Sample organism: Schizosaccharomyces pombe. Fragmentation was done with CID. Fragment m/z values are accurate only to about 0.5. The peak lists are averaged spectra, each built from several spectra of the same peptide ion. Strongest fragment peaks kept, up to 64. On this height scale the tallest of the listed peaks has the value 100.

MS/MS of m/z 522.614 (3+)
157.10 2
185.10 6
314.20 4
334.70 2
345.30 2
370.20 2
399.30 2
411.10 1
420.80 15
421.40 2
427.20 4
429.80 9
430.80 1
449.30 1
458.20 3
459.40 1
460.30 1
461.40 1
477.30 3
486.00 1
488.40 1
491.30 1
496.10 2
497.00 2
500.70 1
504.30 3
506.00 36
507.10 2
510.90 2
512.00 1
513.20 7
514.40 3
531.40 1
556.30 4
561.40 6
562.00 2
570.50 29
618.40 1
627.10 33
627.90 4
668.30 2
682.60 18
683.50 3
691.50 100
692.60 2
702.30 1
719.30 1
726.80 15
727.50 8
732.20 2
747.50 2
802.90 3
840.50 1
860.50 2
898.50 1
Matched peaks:
334.70,y_6 2+
370.20,y_7 2+ +A
420.80,y_8 2+ +T
477.30,y_9 2+ +L
506.00,y_10 2+ +G
570.50,y_11 2+ +E
627.10,y_12 2+ +L
691.50,y_13 2+ +E
726.80,y_14 2+ +A
185.10,b_2 +LA
314.20,b_3 +E
427.20,b_4 +L
556.30,b_5 +E
898.50,b_9
513.20,y_5-H2O
561.40,y_11-H2O 2+
682.60,y_13-H2O 2+
Candidates, best first:
* LAELEGLTAHADAVR [99%]
Elemental formula: C67H112N20O23
Intensity explained: 78%
Bonds covered: 9 of 14
From protein: Histidinol dehydrogenase (his2, Q9P777)
Species: Schizosaccharomyces pombe
Residues the ladder does not order: H10-R15